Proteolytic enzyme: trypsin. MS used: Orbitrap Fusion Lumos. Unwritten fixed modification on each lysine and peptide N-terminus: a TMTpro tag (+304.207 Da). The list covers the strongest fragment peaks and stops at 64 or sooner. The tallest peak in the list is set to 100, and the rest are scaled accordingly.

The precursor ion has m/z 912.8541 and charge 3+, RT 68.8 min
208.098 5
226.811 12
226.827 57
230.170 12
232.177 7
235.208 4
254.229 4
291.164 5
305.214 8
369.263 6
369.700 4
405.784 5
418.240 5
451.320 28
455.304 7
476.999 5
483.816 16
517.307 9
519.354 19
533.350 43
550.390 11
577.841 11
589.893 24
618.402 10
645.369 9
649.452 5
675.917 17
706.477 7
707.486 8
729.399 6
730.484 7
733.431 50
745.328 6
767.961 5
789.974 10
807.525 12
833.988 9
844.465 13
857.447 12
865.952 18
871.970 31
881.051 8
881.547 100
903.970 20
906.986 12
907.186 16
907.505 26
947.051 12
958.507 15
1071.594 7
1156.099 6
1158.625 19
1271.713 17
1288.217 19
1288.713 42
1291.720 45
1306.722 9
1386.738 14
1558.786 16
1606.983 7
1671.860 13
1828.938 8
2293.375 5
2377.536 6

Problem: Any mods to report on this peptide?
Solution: No, nothing to report.

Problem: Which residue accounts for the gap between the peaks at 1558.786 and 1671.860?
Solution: The interval measures 113.074 and matches leucine or isoleucine (L/I), residue mass 113.084.

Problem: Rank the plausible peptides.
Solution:
* KTAGVLGDDLSLNAQQVSGVR (99%)

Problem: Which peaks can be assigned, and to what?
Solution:
m/z 418.240: y4+
m/z 517.307: y5+
m/z 645.369: y6+
m/z 844.465: y8+
m/z 958.507: y9+
m/z 1071.594: y10+
m/z 1158.625: y11+
m/z 1271.713: y12+
m/z 1386.738: y13+
m/z 1558.786: y15+
m/z 1671.860: y16+
m/z 369.263: b1++
m/z 455.304: b3++
m/z 483.816: b4++
m/z 533.350: b5++
m/z 589.893: b6++
m/z 618.402: b7++
m/z 675.917: b8++
m/z 733.431: b9++
m/z 789.974: b10++
m/z 947.051: b13++
m/z 907.186: precursor-NH3+++
m/z 305.214: cleaved tag

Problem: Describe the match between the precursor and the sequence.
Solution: The expected m/z is 912.8548, making the error -0.8 ppm.